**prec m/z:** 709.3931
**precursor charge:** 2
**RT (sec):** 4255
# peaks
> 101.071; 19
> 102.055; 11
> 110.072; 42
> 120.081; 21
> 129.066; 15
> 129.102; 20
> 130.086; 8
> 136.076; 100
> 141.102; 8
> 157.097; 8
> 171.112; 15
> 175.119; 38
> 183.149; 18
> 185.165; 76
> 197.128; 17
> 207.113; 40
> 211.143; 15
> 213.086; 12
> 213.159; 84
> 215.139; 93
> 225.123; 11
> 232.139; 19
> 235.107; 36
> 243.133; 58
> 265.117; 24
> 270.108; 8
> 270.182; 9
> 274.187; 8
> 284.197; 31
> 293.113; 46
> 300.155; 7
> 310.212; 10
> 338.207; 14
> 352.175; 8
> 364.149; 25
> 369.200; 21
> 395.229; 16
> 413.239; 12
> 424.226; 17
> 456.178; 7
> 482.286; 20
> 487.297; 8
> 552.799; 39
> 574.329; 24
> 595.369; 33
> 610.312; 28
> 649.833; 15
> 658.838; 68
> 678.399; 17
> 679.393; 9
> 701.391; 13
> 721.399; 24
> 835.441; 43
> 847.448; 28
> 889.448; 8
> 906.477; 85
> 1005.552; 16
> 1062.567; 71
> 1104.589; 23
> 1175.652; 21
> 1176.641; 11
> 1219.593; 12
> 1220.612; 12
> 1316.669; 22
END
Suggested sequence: EIIGVANFSNVVR (prob. 0.99)
PTMs: none
Formula: C63H104N18O19
Theoretical neutral mass: 1416.7725 Da
Error: -0.6 ppm
Intensity explained: 37%
Bond coverage: 10 of 12
Peaks accounted for: a1 = 102.055, F immonium = 120.081, y1 = 175.119, a2 = 215.139, b2-18 = 225.123, b2 = 243.133, internal IGV = 270.182, y2 = 274.187, internal IIG = 284.197, b3-18 = 338.207, b4-18 = 395.229, b4 = 413.239, y4 = 487.297, y5 = 574.329, y6 = 721.399, y7 = 835.441, y8-17 = 889.448, y8 = 906.477, y9 = 1005.552, y10 = 1062.567, y11 = 1175.652

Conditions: The digesting enzyme was trypsin. Mass spectrometer: Q Exactive HF. Fragmentation method: HCD.